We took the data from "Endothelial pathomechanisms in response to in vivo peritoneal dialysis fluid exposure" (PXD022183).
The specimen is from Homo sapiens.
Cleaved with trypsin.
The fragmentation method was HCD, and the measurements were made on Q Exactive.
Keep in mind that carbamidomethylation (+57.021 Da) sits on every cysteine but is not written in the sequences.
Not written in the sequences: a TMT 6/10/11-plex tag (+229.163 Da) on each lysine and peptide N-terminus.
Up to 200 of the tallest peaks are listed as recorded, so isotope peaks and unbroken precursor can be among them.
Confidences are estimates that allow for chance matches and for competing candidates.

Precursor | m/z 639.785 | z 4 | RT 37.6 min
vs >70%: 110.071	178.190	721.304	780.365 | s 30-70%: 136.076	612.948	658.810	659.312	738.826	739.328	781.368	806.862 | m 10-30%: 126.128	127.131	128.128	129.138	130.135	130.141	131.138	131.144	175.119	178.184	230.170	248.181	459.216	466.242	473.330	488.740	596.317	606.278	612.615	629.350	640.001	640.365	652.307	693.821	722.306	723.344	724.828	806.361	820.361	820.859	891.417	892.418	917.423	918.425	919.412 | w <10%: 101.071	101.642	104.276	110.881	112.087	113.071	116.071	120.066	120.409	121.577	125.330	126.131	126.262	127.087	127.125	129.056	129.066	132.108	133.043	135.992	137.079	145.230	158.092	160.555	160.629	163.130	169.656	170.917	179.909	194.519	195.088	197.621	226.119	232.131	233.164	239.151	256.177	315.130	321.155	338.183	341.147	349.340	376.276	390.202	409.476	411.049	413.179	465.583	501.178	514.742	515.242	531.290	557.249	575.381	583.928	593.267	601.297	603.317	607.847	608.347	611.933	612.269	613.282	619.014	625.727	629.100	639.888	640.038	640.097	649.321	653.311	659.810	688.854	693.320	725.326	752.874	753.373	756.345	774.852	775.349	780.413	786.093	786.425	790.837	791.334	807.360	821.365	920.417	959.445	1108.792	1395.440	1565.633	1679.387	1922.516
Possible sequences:
#1 CTDDVRPQDCYHGAGEQYR, secure, 99%
Mods: only the fixed ones
Chemical formula: C102[13C]4H159N32[15N]O37S2
Matched intensity: 57%
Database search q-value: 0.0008
Observed mass: 2555.111 Da
Ions assigned: 175.12 [y1], 338.18 [y2], 466.24 [y3], 652.31 [y5], 723.34 [y6], 780.37 [y7], 917.42 [y8], 459.22 [y8++], 790.84 [y13++], 612.62 [y15+++], 390.20 [b1], 606.28 [b3], 721.30 [b4], 488.74 [b6++], 601.30 [b8++], 658.81 [b9++], 738.83 [b10++], 611.93 [b13+++], 158.09 [y1-NH3], 321.16 [y2-NH3], 959.45 [b6-NH3], 129.07 [internal GA], 195.09 [internal HG], 226.12 [internal PQ], 256.18 [internal VR], 315.13 [internal GEQ], 341.15 [internal PQD], 501.18 [internal PQDC], 101.07 [immonium Q], 110.07 [immonium H], 112.09 [immonium R-NH3], 133.04 [immonium C(cam)], 136.08 [immonium Y], 230.17 [cleaved tag], 126.13 [reporter ion], 126.13 [reporter ion], 127.13 [reporter ion], 127.13 [reporter ion], 128.13 [reporter ion], 129.14 [reporter ion], 130.14 [reporter ion], 130.14 [reporter ion], 131.14 [reporter ion], 131.14 [reporter ion], 137.08 [immonium Y M+1], 612.27 [b13+++ M+1], 653.31 [y5 M+1], 659.31 [b9++ M+1], 659.81 [b9++ M+2], 722.31 [b4 M+1], 739.33 [b10++ M+1], 781.37 [y7 M+1], 791.33 [y13++ M+1], 918.43 [y8 M+1]